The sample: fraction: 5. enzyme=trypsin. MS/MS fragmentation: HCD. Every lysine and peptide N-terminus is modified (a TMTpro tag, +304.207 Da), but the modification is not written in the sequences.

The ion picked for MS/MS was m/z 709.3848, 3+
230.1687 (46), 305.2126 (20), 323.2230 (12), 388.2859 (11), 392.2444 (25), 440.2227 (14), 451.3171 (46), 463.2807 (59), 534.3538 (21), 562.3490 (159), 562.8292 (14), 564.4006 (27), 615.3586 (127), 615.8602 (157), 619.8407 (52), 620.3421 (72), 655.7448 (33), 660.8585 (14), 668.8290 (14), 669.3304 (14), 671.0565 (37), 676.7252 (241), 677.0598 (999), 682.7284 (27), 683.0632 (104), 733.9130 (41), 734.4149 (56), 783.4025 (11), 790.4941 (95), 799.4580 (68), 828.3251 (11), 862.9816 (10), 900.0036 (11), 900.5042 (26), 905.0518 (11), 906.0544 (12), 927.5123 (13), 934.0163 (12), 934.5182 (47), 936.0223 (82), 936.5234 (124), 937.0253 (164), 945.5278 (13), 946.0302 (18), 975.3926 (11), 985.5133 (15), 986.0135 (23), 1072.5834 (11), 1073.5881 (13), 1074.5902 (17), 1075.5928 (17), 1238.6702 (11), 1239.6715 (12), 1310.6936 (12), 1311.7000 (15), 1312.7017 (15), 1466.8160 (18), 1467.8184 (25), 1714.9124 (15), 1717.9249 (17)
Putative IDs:
- SAVPAS[Phospho]PARDPELK (firm)
Modified residues: phosphorylation on S6
Calculated monoisotopic mass: 2125.1430 Da
Bond coverage: 7 of 13
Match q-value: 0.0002
Neutral mass: 2125.133 Da
Residues whose order the peaks leave open: P4-S6, P7-D10, P11-E12
Interpreted peaks:
* 305.2126 = whole tag
* 392.2444 = b1
* 440.2227 = internal-PARD
* 451.3171 = y1
* 463.2807 = b2
* 534.3538 = a3
* 562.3490 = b3
* 564.4006 = y2
* 615.3586 = y8(2+)
* 615.8602 = y8(2+) iso1
* 619.8407 = b10-98(2+)
* 620.3421 = b10-98(2+) iso1
* 668.8290 = b10(2+)
* 669.3304 = b10(2+) iso1
* 676.7252 = prec-98(3+)
* 733.9130 = y11-98(2+)
* 734.4149 = y11-98(2+) iso1
* 790.4941 = y4
* 799.4580 = b6-98
* 1238.6702 = b10-98
* 1239.6715 = b10-98 iso1
* 1466.8160 = y11-98
* 1467.8184 = y11-98 iso1